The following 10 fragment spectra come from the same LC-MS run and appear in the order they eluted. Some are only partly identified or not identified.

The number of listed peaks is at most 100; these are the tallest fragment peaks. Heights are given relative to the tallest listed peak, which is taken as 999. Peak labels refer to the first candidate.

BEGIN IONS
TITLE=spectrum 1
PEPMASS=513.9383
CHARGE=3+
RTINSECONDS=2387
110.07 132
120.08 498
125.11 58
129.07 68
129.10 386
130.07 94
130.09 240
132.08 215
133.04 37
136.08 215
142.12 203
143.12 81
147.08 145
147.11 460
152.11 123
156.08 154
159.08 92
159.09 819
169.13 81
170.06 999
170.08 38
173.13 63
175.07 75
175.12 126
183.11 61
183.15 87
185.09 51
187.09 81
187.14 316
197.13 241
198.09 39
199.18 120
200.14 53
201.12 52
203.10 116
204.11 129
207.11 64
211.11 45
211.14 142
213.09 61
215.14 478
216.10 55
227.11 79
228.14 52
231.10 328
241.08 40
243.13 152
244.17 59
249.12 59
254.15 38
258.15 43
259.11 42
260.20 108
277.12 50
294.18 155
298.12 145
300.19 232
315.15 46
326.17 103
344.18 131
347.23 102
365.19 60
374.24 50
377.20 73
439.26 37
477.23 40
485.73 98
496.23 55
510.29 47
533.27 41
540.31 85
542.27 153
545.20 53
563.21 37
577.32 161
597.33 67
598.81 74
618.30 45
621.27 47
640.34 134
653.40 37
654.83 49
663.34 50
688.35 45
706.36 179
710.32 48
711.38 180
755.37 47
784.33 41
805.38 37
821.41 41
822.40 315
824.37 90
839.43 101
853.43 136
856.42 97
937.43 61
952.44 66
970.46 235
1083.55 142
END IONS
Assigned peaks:
- 110.07: imm(H)
- 129.10: y1-H2O
- 130.09: y1-NH3
- 147.11: y1
- 187.14: a2
- 197.13: b2-H2O
- 215.14: b2
- 326.17: b3-H2O
- 344.18: b3
- 439.26: b4-H2O
- 485.73: y8++
- 533.27: y9-H2O++
- 542.27: y9++
- 598.81: y10++
- 654.83: y11-NH3++
- 663.34: y11++
- 688.35: b12-H2O++
- 755.37: y6
- 856.42: y7
- 952.44: y8-H2O
- 970.46: y8
- 1083.55: y9
Peptide call: LTEIINTQ[Deamidated]HENVK
Probability: 0.35
Alternative assignments: LTEIINTQHEN[Deamidated]VK (0.20); something unlisted (0.45)

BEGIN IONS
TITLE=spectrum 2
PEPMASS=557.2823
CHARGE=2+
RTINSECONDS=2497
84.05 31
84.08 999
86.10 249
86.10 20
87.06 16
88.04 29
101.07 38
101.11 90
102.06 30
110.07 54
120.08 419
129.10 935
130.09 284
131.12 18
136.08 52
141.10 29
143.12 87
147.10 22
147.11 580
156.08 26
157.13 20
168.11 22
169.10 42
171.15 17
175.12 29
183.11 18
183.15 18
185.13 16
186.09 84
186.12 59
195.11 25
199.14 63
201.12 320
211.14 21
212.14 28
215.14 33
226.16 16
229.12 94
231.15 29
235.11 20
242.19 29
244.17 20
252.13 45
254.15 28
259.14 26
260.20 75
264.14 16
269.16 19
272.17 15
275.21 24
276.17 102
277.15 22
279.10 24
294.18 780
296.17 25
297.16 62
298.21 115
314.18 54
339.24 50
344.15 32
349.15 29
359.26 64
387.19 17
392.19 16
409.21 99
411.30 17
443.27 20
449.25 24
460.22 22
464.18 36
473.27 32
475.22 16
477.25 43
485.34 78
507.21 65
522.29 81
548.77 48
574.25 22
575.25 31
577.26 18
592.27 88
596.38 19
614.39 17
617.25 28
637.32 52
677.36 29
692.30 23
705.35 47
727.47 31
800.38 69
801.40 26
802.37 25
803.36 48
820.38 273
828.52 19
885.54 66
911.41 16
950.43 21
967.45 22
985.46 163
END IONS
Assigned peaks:
- 84.08: imm(K-NH3)
- 86.10: imm(L/I)
- 87.06: a1
- 88.04: imm(D)
- 101.11: imm(K)
- 120.08: imm(F)
- 129.10: y1-H2O
- 130.09: y1-NH3
- 136.08: imm(Y)
- 147.11: y1
- 201.12: int. DL-CO
- 229.12: int. DL
- 276.17: y2-H2O
- 277.15: y2-NH3
- 279.10: int. YD
- 294.18: y2
- 296.17: b3-H2O
- 297.16: b3-NH3
- 314.18: b3
- 344.15: int. DLD
- 392.19: y3-NH3
- 409.21: y3
- 449.25: a4
- 460.22: b4-NH3
- 475.22: b8-H2O++
- 477.25: b4
- 507.21: int. YDLD
- 522.29: y4
- 548.77: precursor-NH3++
- 575.25: b5-NH3
- 592.27: b5
- 637.32: y5
- 677.36: a6
- 705.35: b6
- 800.38: y6
- 802.37: b7-H2O
- 803.36: b7-NH3
- 820.38: b7
- 950.43: b8-NH3
- 967.45: b8
Peptide call: NGK[Methyl]YDLDFK
Probability: 0.45
Alternative assignments: something unlisted (0.55)

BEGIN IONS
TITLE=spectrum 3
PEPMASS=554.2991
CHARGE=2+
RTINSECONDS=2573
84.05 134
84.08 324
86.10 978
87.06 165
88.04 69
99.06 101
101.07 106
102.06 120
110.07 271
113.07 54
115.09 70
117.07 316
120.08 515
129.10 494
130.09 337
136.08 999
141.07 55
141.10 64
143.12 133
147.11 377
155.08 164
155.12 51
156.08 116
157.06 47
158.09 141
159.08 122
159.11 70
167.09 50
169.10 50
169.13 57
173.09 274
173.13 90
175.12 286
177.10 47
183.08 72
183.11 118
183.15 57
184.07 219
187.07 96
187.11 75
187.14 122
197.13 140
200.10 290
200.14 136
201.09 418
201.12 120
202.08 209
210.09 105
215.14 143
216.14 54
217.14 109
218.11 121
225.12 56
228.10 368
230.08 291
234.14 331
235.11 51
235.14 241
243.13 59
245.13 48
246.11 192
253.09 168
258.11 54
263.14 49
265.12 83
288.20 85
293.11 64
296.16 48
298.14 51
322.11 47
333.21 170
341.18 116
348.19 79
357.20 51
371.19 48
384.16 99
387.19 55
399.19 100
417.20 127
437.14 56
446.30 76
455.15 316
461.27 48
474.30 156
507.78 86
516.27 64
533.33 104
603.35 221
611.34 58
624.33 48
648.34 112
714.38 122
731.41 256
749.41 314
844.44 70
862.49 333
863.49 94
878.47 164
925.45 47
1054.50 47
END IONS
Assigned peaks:
- 84.08: imm(K-NH3)
- 86.10: imm(L/I)
- 88.04: imm(D)
- 117.07: a1
- 129.10: y1-H2O
- 130.09: y1-NH3
- 147.11: y1
- 216.14: y2-H2O
- 218.11: a2
- 228.10: b2-H2O
- 234.14: y2
- 246.11: b2
- 333.21: y3
- 341.18: b3-H2O
- 417.20: int. LTDS
- 446.30: y4
- 533.33: y5
- 731.41: y7-H2O
- 749.41: y7
- 862.49: y8
Peptide call: [Carbamidomethyl]-STLTDSLVSK
Probability: 0.75
Alternative assignments: something unlisted (0.25)

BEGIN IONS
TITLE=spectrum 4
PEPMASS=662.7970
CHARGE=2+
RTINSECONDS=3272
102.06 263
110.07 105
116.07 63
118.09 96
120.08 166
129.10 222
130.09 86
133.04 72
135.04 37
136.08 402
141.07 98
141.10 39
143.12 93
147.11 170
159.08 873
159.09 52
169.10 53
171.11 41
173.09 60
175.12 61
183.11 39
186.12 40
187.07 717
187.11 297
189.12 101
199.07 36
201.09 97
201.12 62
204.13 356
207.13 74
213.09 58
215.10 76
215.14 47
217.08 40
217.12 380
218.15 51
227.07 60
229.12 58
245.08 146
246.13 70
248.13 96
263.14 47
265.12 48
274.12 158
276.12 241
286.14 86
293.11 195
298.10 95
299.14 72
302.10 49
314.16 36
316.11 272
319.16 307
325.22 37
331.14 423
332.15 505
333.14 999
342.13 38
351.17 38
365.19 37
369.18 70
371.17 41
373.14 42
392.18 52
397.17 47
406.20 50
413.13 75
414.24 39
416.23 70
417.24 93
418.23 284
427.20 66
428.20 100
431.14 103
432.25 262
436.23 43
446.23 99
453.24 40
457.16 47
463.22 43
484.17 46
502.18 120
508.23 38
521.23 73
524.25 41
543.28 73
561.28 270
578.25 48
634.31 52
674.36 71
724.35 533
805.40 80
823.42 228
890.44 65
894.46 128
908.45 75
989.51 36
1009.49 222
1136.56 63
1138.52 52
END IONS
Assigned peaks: nothing assigned
Peptide call: not identified

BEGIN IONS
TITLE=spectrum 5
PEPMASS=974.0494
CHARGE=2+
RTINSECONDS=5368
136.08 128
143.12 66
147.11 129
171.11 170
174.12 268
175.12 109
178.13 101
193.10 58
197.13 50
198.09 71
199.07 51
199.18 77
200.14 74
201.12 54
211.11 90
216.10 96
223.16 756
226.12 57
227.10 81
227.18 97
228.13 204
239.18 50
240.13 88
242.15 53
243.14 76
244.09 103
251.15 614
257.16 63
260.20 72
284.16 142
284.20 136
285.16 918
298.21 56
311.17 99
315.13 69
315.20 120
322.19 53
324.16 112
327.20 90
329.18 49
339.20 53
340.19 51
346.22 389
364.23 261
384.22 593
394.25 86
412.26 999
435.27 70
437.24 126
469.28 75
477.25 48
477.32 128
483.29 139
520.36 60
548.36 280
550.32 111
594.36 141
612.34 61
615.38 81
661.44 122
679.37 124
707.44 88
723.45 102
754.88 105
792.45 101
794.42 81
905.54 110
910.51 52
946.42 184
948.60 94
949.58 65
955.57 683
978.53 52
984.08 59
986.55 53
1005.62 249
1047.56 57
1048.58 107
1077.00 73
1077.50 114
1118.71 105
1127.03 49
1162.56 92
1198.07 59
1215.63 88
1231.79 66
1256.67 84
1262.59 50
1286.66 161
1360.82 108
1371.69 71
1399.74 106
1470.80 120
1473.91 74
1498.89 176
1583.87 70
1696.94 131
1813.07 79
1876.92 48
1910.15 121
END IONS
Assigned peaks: nothing assigned
Peptide call: no confident match

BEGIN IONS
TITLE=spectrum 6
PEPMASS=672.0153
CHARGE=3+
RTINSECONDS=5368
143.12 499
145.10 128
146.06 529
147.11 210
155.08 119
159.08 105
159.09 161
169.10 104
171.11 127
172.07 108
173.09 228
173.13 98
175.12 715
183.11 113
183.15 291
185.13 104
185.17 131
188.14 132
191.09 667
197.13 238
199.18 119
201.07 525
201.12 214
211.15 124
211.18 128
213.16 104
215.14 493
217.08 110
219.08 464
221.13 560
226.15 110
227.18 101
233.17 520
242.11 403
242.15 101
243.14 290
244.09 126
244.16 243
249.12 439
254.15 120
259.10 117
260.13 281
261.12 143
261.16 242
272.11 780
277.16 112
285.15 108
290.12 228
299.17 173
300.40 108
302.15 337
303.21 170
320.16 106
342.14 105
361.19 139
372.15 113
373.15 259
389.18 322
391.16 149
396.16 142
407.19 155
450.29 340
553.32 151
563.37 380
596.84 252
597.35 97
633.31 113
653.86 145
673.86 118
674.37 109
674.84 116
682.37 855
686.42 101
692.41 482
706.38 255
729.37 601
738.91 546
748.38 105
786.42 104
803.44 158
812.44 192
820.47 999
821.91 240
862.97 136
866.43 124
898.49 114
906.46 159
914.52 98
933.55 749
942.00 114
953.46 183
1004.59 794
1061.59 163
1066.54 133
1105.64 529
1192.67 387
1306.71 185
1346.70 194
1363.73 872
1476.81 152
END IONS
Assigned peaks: nothing assigned
Peptide call: not identified

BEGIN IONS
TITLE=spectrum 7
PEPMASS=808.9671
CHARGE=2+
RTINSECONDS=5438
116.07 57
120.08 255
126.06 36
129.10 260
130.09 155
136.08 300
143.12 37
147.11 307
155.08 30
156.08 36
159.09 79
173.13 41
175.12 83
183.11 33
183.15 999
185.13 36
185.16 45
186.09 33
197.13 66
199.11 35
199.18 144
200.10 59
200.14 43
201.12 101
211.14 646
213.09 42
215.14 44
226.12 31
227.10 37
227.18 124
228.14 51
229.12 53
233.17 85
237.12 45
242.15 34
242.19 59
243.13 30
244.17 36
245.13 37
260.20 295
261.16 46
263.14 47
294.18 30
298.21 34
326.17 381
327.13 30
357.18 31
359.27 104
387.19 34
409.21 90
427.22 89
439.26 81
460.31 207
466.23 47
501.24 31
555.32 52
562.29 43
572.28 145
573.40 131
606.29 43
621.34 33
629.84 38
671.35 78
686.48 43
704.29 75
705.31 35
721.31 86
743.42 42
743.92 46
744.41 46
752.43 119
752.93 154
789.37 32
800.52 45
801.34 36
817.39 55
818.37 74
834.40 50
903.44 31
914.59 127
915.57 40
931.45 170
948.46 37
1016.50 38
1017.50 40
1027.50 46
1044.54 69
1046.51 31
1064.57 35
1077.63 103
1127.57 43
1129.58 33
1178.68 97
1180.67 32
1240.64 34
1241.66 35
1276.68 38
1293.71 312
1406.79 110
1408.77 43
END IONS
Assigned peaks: nothing assigned
Peptide call: unidentified

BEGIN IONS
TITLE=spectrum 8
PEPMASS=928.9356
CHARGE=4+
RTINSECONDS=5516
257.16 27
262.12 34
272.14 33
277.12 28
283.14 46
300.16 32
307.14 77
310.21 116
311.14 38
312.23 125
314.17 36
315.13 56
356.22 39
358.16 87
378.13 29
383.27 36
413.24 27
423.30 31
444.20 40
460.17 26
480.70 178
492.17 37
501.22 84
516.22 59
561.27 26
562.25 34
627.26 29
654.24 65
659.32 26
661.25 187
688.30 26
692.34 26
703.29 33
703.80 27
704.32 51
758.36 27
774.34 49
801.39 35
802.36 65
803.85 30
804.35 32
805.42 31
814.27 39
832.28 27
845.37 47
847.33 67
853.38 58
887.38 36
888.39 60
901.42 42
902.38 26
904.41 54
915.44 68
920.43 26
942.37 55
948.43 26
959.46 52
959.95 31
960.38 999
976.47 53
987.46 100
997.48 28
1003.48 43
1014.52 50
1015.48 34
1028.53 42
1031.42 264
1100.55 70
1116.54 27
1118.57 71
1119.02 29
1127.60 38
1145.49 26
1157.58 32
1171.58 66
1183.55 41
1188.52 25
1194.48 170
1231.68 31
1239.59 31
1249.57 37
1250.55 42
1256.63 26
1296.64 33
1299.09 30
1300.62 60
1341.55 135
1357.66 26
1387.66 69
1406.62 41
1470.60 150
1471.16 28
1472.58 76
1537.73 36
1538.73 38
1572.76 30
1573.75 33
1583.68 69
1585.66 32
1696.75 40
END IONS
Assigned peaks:
- 307.14: y2
- 444.20: y3
- 501.22: y4
- 661.25: y5
- 847.33: y6
- 1003.48: b9
- 1116.54: b10
- 1573.75: b14
Peptide call: VVVAENFDEIVNDEN[Deamidated]KDVLIEFYAPWC[Carbamidomethyl]GHC[Carbamidomethyl]K selected as M+2
Probability: 0.40
Alternative assignments: VVVAENFDEIVN[Deamidated]DENKDVLIEFYAPWC[Carbamidomethyl]GHC[Carbamidomethyl]K selected as M+2 (0.30); VVVAENFDEIVNDENKDVLIEFYAPWC[Carbamidomethyl]GHC[Carbamidomethyl]K selected as M+3 (0.10); VVVAEN[Deamidated]FDEIVNDENKDVLIEFYAPWC[Carbamidomethyl]GHC[Carbamidomethyl]K selected as M+2 (0.05); something unlisted (0.15)

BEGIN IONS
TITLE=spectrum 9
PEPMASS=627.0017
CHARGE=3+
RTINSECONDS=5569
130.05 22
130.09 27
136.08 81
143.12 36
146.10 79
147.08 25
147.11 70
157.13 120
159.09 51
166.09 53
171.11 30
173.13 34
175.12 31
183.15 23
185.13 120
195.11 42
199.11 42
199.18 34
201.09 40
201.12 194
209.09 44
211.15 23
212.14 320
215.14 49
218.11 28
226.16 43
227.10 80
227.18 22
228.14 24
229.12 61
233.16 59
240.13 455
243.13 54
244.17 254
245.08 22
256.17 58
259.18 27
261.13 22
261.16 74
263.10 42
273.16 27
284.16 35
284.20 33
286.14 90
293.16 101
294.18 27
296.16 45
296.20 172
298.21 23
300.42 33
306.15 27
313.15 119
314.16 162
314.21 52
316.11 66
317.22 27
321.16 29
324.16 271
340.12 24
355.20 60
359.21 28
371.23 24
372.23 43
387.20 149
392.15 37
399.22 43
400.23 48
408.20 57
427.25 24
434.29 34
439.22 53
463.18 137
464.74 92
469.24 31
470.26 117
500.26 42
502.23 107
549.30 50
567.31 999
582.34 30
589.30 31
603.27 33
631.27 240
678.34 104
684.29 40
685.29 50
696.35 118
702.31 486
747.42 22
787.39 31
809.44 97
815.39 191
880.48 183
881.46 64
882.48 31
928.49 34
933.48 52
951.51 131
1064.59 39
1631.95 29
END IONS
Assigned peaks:
- 130.09: y1-NH3
- 147.11: y1
- 157.13: int. AI-CO
- 185.13: int. AI
- 195.11: int. PP
- 199.11: int. EP-CO
- 199.18: int. IL-CO
- 201.09: int. EA
- 209.09: int. EP-H2O
- 212.14: a2
- 215.14: int. LE-CO
- 226.16: y2-H2O
- 227.10: int. EP
- 227.18: int. IL
- 240.13: b2
- 243.13: int. LE
- 244.17: y2
- 245.08: int. DE
- 256.17: int. LAA
- 263.10: int. FD
- 284.16: y5++
- 298.21: int. AIL
- 306.15: int. EPP-H2O
- 316.11: int. DEA
- 324.16: int. EPP
- 355.20: y3-H2O
- 359.21: a3
- 387.20: b3
- 392.15: int. FDE
- 463.18: int. FDEA
- 470.26: y4
- 502.23: b4
- 549.30: y5-H2O
- 567.31: y5
- 631.27: b5
- 678.34: y6-H2O
- 684.29: b6-H2O
- 685.29: b6-NH3
- 696.35: y6
- 702.31: b6
- 809.44: y7
- 815.39: b7
- 880.48: y8
- 928.49: b8
- 951.51: y9
- 1064.59: y10
Peptide call: [Delta:H(2)C(2)]-NVFDEAILAALEPPEPK
Probability: 0.90
Matched intensity: 68%
Source protein: Cell division control protein 42 homolog (CDC42, P60953)
Protein positions: 167-183

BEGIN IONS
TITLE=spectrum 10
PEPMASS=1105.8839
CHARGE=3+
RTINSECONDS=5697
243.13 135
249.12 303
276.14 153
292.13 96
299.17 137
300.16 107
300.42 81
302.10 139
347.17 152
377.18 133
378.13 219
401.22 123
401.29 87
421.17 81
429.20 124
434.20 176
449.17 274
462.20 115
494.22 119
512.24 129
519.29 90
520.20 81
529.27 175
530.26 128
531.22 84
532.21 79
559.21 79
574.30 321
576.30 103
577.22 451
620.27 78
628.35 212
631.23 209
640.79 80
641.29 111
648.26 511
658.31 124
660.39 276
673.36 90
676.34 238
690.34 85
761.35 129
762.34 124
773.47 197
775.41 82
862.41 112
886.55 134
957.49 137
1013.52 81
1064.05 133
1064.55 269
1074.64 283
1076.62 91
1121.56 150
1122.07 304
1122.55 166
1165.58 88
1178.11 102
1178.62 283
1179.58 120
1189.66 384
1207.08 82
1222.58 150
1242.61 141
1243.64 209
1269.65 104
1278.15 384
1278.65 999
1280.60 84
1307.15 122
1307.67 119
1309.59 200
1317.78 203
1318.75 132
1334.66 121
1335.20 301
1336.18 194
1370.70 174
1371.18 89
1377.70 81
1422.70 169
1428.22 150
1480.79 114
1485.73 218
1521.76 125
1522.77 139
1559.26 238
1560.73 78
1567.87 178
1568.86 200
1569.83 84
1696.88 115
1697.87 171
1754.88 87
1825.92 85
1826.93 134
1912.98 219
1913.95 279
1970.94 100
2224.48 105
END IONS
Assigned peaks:
- 300.16: int. DAI
- 302.10: int. DDA
- 347.17: b3
- 378.13: int. FDD
- 401.29: y3
- 434.20: a4
- 449.17: int. AFDD
- 462.20: b4
- 494.22: int. SYKD
- 559.21: b5-H2O
- 577.22: b5
- 648.26: b6
- 660.39: y5
- 761.35: b7
- 773.47: y6
- 886.55: y7
- 1013.52: y17++
- 1064.05: y18++
- 1064.55: y18++ iso1
- 1074.64: y9
- 1121.56: y19++
- 1122.07: y19++ iso1
- 1178.11: y20++
- 1189.66: y10
- 1242.61: y21++
- 1269.65: y22-NH3++
- 1278.15: y22++
- 1278.65: y22++ iso1
- 1317.78: y11
- 1480.79: y12
- 1567.87: y13
- 1568.86: y13 iso1
- 1696.88: y14
- 1825.92: y15
- 1826.93: y15 iso1
- 1912.98: y16
Peptide call: [Carbamidomethyl]-AAFDDAIAELDTLSEESYKDSTLIMQLLR
Probability: 0.70
Alternative assignments: something unlisted (0.30)

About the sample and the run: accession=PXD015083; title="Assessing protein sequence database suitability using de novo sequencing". Hydrogel squeezed from ampullae of Lorenzini, diluted in PPS surfactant/Tris, reduced (TCEP), alkylated (iodoacetamide), trypsin digested overnight, acidified, MCX solid phase extraction; label-free data-dependent LC-MS/MS on Orbitrap. Sample details: organism: Leucoraja erinacea (little skate); material: ampullae of Lorenzini hydrogel; extract: tryptic digest, MCX solid phase extraction. The peptides result from digestion with trypsin. Ions fragmented via HCD.